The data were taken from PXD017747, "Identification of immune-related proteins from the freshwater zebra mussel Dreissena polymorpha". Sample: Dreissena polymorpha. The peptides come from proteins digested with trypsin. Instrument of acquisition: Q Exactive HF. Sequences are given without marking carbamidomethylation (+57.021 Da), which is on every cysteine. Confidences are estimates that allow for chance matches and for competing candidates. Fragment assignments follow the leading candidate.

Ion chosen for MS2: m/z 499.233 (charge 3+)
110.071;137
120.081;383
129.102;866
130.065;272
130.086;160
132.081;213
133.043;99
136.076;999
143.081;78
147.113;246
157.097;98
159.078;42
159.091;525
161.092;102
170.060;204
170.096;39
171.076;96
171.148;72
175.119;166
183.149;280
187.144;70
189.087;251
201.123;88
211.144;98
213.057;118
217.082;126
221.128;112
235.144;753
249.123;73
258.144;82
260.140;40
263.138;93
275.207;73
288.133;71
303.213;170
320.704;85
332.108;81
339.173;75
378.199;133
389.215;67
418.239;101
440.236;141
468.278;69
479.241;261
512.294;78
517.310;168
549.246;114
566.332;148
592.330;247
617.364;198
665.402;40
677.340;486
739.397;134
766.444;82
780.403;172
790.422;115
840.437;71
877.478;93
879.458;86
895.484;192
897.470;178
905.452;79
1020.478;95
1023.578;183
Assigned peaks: {"y1": 147.113, "y2": 303.213, "y3": 418.239, "y4": 517.310, "y5": 677.340, "y5^2": 339.173, "y6": 790.422, "y7": 905.452, "y8": 1020.478, "b2": 288.133, "y1-H2O": 129.102, "y1-NH3": 130.086, "a2": 260.140, "int. TDD": 332.108, "imm C(cam)": 133.043, "imm W": 159.091}
Peptide matches:
#1 WTSTDDICVDRK | 99%
Modifications: only the fixed ones
Formula: C62H98N18O23S
Calculated monoisotopic mass: 1494.6773 Da
Intensity explained: 30%
From protein: Sushi domain-containing protein (DPMN_150157, A0A9D4FFV8)
Location: 310-321
Organism: Dreissena polymorpha
Probable co-eluting peptide: YVPLKETVSGFKK/3 at m/z 499.29, with b2 263.138, y2 275.207, y5 566.332, y6 665.402, y7 766.444, y8 895.484, y9 1023.578